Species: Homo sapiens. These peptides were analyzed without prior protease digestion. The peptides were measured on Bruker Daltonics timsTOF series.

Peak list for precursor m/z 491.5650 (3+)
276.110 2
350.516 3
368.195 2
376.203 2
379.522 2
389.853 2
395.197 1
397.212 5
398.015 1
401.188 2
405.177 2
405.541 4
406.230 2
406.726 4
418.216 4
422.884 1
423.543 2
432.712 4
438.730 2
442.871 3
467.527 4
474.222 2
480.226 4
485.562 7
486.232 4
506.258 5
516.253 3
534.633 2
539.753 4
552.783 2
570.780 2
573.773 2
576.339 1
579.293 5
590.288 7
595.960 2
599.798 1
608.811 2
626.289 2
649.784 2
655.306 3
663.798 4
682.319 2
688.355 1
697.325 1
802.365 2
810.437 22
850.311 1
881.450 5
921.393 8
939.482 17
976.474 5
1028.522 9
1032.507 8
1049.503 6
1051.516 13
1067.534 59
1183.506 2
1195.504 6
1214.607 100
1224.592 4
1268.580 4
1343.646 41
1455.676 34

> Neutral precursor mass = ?
Taking the proton mass 1.00728 off the m/z and then multiplying by 3 gives 1471.673 Da.

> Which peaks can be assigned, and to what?
397.212 = y6-NH3 2+, 401.188 = y3-NH3, 405.177 = internal EFQ, 405.541 = y9 3+, 418.216 = y3, 485.562 = parent-H2O 3+, 626.289 = b10-NH3 2+, 810.437 = y6, 939.482 = y7, 1067.534 = y8, 1214.607 = y9, 1343.646 = y10

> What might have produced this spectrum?
EEFQEHRVGRW
Confidence: probable, 95%
Other contenders: n/a